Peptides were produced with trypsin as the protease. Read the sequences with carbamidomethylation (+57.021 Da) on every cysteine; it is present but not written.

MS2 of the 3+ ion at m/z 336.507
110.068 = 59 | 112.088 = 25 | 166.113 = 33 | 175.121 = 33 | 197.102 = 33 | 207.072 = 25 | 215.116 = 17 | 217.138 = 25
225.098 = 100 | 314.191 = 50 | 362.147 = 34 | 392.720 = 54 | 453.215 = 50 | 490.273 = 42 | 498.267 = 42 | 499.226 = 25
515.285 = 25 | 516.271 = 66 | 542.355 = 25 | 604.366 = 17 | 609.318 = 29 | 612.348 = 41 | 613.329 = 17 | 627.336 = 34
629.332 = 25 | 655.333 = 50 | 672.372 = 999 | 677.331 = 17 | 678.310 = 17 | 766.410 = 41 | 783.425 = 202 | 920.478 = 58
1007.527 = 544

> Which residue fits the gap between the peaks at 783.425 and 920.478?
The peaks are 137.053 apart, matching histidine (H) with residue mass 137.059.

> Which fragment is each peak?
175.121 is y1; 166.113 is y2++; 783.425 is y6; 920.478 is y7; 225.098 is b2; 314.191 is y2-NH3; 215.116 is y3-NH3++; 629.332 is y5-NH3; 766.410 is y6-NH3; 197.102 is a2; 110.068 is imm H; 112.088 is imm R-NH3

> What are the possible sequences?
SHHSLDRR, 95%

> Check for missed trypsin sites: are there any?
The chain stayed uncut after R7, which makes 1.

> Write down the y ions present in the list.
y1, y2, y6 and y7.

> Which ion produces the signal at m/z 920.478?
Assignment for m/z 920.478: y7, i.e. the last 7 residues (HHSLDRR), charge 1+.

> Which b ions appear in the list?
b2.